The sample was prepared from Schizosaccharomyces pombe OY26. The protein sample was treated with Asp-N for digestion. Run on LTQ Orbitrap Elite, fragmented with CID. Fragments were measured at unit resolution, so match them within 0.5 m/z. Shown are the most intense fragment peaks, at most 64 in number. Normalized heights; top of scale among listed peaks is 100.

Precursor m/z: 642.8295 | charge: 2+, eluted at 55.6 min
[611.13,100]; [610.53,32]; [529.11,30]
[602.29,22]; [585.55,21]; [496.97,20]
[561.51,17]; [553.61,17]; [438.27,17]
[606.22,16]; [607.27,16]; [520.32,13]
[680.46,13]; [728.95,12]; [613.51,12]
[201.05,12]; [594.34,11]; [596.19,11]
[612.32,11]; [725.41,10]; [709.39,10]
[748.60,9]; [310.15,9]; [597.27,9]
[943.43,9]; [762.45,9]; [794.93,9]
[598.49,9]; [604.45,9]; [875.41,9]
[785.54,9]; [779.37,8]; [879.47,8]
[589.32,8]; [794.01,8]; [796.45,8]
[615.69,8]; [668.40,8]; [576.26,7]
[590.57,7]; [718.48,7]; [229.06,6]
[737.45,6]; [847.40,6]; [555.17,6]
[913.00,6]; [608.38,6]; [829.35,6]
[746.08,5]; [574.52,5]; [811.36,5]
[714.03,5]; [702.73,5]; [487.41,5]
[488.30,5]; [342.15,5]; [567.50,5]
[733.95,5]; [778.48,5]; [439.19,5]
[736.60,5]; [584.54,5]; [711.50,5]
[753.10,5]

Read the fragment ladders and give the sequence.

Precursor: m/z 642.8295; charge: 2+; neutral mass: 1283.644 Da.

Reading the y ions from the C-terminus, with water plus a proton (19.018) as the start:
y2 310.15: +291.13 = tentatively C(+57.02) + M, or K/Q + Y, order unknown
y3 438.27: +128.12 = K/Q
y5 668.40: +230.13 = tentatively D + D, or E + T, or M + V, order unknown
y6 796.45: +128.05 = K/Q
y7 943.43: +146.98 = perhaps F, or M(+15.99)
From the end of the y ladder to the whole peptide (MH+): 341.22 = a gap that this step does not resolve

For the b series, read from the N-terminus and start from a proton (1.007):
b2 229.06: +228.05 = tentatively D + L/I, or E + V, or M + P, or N + N, order unknown
b3 342.15: +113.09 = L/I
b? 718.48: +376.33 = a gap that this step does not resolve
b? 847.40: +128.92 = E
Taking water and the last b ion from MH+ leaves 419.24 = a gap that this step does not resolve

Across the two ladders, b 718.48 to the complement of y 668.40: 101.22 = T

The steps fix [228.05]L[146.98](K/Q)TE(K/Q)[291.13], where a mass stands for residues that they leave open. Mass does not tell L from I, so L stands for either.

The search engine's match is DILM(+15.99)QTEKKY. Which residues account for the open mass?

228.05 Da is DI, whose residues add up to 228.111.
146.98 Da is M(+15.99), whose residues add up to 147.035.
291.13 Da is KY, whose residues add up to 291.158.
Its calculated mass is 1283.643 Da, and the precursor gives 1283.644.

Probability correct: 99%
Peak assignments:
310.15	y_2
438.27	y_3
668.40	y_5
796.45	y_6
943.43	y_7
585.55	y_9^2+
229.06	b_2
342.15	b_3
718.48	b_6
847.40	b_7
778.48	y_6-H2O
779.37	y_6-NH3
829.35	b_7-H2O
201.05	a_2
439.19	y_3 isotope